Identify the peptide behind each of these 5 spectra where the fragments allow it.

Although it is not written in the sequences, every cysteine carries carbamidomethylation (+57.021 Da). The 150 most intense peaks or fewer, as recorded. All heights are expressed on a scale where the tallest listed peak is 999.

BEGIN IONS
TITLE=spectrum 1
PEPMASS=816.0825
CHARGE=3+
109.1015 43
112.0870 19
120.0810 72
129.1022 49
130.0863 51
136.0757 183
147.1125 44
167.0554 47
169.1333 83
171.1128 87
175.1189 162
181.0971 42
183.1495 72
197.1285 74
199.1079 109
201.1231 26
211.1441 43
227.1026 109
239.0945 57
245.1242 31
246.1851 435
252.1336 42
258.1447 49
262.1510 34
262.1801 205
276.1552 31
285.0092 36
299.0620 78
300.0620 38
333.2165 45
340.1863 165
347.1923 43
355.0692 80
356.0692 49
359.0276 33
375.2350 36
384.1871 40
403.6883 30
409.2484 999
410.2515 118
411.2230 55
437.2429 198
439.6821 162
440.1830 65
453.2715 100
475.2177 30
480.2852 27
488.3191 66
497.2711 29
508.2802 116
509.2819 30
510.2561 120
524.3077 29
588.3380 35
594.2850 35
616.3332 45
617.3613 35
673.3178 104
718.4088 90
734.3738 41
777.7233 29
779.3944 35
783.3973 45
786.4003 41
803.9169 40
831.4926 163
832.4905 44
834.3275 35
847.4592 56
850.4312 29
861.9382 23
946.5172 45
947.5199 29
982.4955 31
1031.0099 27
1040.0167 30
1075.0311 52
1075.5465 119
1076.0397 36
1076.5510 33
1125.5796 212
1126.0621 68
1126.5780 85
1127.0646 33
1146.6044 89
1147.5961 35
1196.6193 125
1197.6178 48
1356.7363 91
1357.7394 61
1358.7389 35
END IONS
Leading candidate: VPTANLEDVLPLAEDLTEILSR with a calcium ion in place of two protons (+37.947 Da) (unlocalised) [very likely, 90%]
Fragment assignments: 112.09 (imm(R-NH3)), 169.13 (a2), 175.12 (y1), 197.13 (b2), 245.12 (y2-NH3), 262.15 (y2), 375.24 (y3), 384.19 (PTAN internal), 411.22 (PLAE internal), 488.32 (y4), 497.27 (PTANL internal), 617.36 (y5), 718.41 (y6), 831.49 (y7), 832.49 (y7 isotope), 946.52 (y8), 947.52 (y8 isotope), 982.50 (y17^2), 1031.01 (y18-NH3^2), 1075.03 (y19^2), 1146.60 (y10), 1356.74 (y12), 1357.74 (y12 isotope), 1358.74 (y12 2nd isotope)

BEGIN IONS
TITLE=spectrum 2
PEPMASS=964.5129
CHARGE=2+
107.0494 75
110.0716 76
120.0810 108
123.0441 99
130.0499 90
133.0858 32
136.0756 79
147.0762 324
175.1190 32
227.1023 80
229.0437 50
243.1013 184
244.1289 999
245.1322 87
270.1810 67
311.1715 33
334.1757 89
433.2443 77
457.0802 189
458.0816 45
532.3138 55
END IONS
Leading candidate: YGIVVIDECPGVGIVLPQ [very likely, 90%]
Fragment assignments: 130.05 (y1-NH3), 136.08 (imm(Y)), 147.08 (y1), 227.10 (y2-NH3), 244.13 (y2), 245.13 (y2 isotope), 270.18 (GIV internal), 311.17 (PGVG internal), 334.18 (b3), 433.24 (b4), 532.31 (b5)

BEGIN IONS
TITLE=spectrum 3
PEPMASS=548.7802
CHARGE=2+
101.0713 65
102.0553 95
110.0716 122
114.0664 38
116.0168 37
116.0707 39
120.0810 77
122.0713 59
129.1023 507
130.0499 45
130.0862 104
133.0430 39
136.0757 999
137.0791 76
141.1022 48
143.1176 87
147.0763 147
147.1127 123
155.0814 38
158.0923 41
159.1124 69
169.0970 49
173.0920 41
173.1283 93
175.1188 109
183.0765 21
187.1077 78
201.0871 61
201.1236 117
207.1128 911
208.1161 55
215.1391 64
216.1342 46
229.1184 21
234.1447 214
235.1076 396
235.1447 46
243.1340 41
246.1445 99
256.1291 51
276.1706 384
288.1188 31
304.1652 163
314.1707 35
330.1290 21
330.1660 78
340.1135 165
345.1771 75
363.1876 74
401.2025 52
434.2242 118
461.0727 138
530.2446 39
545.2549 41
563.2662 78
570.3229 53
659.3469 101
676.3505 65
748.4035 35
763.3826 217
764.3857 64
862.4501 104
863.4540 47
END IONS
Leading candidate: AYVSLEAESK [near certain, 99%]
Fragment assignments: 102.06 (imm(E)), 129.10 (y1-H2O), 130.09 (y1-NH3), 136.08 (imm(Y)), 137.08 (imm(Y) isotope), 147.11 (y1), 159.11 (VS-CO internal), 169.10 (VS-H2O internal), 173.09 (EA-CO internal), 173.13 (SL-CO internal), 183.08 (EA-H2O internal), 187.11 (VS internal), 201.09 (EA internal), 201.12 (SL internal), 207.11 (a2), 208.12 (a2 isotope), 215.14 (LE-CO internal), 216.13 (y2-H2O), 234.14 (y2), 235.11 (b2), 243.13 (LE internal), 288.12 (AES internal), 314.17 (LEA internal), 330.13 (EAE internal), 330.17 (y6-NH3^2), 345.18 (y3-H2O), 363.19 (y3), 401.20 (SLEA internal), 434.22 (y4), 545.25 (y5-H2O), 563.27 (y5), 676.35 (y6), 763.38 (y7), 764.39 (y7 isotope), 862.45 (y8), 863.45 (y8 isotope)

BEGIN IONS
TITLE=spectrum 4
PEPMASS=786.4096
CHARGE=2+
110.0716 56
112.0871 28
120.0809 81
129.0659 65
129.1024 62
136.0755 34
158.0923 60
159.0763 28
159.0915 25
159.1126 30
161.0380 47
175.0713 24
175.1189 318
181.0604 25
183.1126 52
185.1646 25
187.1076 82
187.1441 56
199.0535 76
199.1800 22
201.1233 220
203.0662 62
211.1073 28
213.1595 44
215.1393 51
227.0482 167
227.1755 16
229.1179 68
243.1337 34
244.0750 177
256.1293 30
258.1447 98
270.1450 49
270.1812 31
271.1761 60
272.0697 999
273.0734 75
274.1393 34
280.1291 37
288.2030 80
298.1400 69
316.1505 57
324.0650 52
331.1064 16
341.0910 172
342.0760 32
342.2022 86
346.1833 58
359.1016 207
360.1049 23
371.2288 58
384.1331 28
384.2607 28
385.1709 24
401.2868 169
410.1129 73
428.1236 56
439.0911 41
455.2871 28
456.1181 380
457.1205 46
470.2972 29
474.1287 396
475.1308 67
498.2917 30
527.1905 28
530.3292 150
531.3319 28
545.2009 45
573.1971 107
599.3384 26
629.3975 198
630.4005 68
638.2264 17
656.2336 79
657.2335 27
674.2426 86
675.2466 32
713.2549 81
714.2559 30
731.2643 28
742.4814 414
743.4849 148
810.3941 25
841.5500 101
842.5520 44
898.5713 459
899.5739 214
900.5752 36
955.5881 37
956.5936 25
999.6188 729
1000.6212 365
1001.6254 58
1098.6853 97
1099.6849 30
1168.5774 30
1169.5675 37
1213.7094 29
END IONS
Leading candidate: CQ[Ammonia-loss]SDVTGVIVELLR [likely, 75%]; or something else [long shot, 25%]
Fragment assignments: 112.09 (imm(R-NH3)), 158.09 (y1-NH3), 159.08 (TG internal), 175.07 (SD-CO internal), 175.12 (y1), 183.11 (VT-H2O internal), 185.16 (VI-CO internal), 199.18 (LL-CO internal), 201.12 (VT internal), 203.07 (SD internal), 211.11 (VE-H2O internal), 213.16 (VI internal), 215.14 (EL-CO internal), 227.18 (LL internal), 229.12 (VE internal), 243.13 (EL internal), 244.08 (a2), 258.14 (VTG internal), 270.18 (GVI internal), 271.18 (y2-NH3), 272.07 (b2), 273.07 (b2 isotope), 288.20 (y2), 298.14 (DVT-H2O internal), 316.15 (DVT internal), 331.11 (a3), 341.09 (b3-H2O), 342.08 (b3-NH3), 342.20 (IVE internal), 359.10 (b3), 360.10 (b3 isotope), 371.23 (TGVI internal), 384.26 (y3-NH3), 401.29 (y3), 455.29 (IVEL internal), 456.12 (b4-H2O), 457.12 (b4-H2O isotope), 474.13 (b4), 475.13 (b4 isotope), 530.33 (y4), 531.33 (y4 isotope), 545.20 (a5), 573.20 (b5), 629.40 (y5), 630.40 (y5 isotope), 656.23 (b6-H2O), 657.23 (b6-H2O isotope), 674.24 (b6), 675.25 (b6 isotope), 713.25 (b7-H2O), 714.26 (b7-H2O isotope), 731.26 (b7), 742.48 (y6), 743.48 (y6 isotope), 841.55 (y7), 842.55 (y7 isotope), 898.57 (y8), 899.57 (y8 isotope), 900.58 (y8 2nd isotope), 999.62 (y9), 1000.62 (y9 isotope), 1001.63 (y9 2nd isotope), 1098.69 (y10), 1099.68 (y10 isotope), 1213.71 (y11)

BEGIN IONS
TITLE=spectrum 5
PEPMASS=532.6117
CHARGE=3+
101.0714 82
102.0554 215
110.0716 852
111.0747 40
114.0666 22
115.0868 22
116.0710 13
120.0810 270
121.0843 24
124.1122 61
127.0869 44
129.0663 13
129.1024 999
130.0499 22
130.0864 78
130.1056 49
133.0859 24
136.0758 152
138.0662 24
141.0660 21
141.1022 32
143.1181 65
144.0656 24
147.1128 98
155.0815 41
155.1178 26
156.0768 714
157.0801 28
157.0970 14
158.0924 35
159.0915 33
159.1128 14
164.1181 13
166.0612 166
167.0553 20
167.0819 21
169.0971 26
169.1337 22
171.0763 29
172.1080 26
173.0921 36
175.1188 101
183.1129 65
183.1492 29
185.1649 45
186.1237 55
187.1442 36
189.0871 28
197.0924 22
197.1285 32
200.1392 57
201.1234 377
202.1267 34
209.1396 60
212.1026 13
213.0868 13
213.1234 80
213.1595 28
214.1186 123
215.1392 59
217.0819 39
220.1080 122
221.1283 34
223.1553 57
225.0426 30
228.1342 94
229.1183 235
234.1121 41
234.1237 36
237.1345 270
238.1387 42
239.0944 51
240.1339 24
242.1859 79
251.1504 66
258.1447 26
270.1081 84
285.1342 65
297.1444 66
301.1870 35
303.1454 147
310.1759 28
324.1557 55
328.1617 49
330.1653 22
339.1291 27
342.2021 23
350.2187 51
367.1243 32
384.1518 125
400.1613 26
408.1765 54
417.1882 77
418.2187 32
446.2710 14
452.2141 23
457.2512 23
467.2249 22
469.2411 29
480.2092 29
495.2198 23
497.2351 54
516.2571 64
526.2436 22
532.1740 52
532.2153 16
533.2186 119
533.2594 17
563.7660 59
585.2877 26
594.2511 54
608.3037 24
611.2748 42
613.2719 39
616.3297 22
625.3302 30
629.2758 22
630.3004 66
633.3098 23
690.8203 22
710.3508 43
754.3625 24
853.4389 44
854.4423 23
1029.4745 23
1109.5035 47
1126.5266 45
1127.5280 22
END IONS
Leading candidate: VELKPGDNLNVNFH [near certain, 99%]
Fragment assignments: 102.06 (imm(E)), 110.07 (imm(H)), 111.07 (imm(H) isotope), 120.08 (imm(F)), 121.08 (imm(F) isotope), 138.07 (y1-H2O), 156.08 (y1), 157.08 (y1 isotope), 201.12 (a2), 202.13 (a2 isotope), 229.12 (b2), 270.11 (PGD internal), 285.13 (y2-H2O), 303.15 (y2), 328.16 (NVN internal), 342.20 (b3), 384.15 (PGDN internal), 400.16 (y3-NH3), 417.19 (y3), 418.22 (b8-H2O^2), 497.24 (PGDNL internal), 516.26 (y4), 563.77 (y10^2), 611.27 (PGDNLN internal), 613.27 (y5-NH3), 630.30 (y5), 853.44 (b8), 854.44 (b8 isotope), 1029.47 (y9), 1109.50 (y10-NH3), 1126.53 (y10), 1127.53 (y10 isotope)

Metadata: Sample species: Rattus norvegicus. The protease used was trypsin.